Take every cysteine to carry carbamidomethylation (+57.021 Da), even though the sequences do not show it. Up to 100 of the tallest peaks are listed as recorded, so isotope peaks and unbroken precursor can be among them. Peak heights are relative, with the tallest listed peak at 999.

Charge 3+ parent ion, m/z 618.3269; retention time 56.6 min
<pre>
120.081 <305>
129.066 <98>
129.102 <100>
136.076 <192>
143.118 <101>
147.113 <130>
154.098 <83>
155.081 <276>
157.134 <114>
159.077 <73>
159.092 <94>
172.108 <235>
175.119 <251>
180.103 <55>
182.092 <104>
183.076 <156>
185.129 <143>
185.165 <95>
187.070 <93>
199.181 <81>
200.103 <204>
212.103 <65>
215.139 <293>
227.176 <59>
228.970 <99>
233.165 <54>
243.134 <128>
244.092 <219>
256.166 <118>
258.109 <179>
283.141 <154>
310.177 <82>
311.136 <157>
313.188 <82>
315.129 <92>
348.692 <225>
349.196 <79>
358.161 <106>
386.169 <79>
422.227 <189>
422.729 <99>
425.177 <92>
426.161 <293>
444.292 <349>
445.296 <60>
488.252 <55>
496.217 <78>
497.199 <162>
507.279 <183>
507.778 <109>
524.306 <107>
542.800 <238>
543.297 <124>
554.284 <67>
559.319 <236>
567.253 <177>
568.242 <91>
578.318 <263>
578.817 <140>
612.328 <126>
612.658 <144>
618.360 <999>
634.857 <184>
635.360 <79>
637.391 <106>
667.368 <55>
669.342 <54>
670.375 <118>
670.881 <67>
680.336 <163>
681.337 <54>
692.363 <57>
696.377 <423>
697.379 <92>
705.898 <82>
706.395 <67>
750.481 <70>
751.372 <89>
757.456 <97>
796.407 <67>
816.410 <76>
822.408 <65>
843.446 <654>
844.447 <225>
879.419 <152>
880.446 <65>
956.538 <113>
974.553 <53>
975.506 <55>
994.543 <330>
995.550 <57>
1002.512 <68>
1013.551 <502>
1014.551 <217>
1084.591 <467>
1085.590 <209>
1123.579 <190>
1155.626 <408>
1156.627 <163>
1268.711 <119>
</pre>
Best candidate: QAGADAALAAGIFHDGVIR - firm
Matched intensity: 68%
Bonds covered: 13 of 18
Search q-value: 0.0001
Peak annotations:
120.081	immonium F
129.066	internal AG
157.134	internal AL-CO
159.077	internal AD-CO
172.108	a2
175.119	y1
182.092	b2-H2O
183.076	b2-NH3
185.129	internal AL
187.070	internal AD
200.103	b2
244.092	internal GAD
256.166	internal AAL
258.109	internal ADA
311.136	b4-NH3
313.188	internal LAAG
315.129	internal AGAD
348.692	y6++
349.196	y6++ isotope
422.227	y7++
422.729	y7++ isotope
425.177	b5-H2O
426.161	b5-NH3
444.292	y4
445.296	y4 isotope
496.217	b6-H2O
497.199	b6-NH3
507.279	y9++
507.778	y9++ isotope
542.800	y10++
543.297	y10++ isotope
559.319	y5
567.253	b7-H2O
568.242	b7-NH3
578.318	y11++
578.817	y11++ isotope
612.328	parent-H2O+++
612.658	parent-H2O+++ isotope
634.857	y12++
635.360	y12++ isotope
670.375	y13++
670.881	y13++ isotope
680.336	b8-H2O
681.337	b8-H2O isotope
696.377	y6
697.379	y6 isotope
705.898	y14++
706.395	y14++ isotope
751.372	b9-H2O
822.408	b10-H2O
843.446	y7
844.447	y7 isotope
956.538	y8
1013.551	y9
1014.551	y9 isotope
1084.591	y10
1085.590	y10 isotope
1155.626	y11
1156.627	y11 isotope
1268.711	y12

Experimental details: Protease for the digest: trypsin. The mass spectrometer used was Orbitrap Exploris 480, with HCD as the fragmentation method.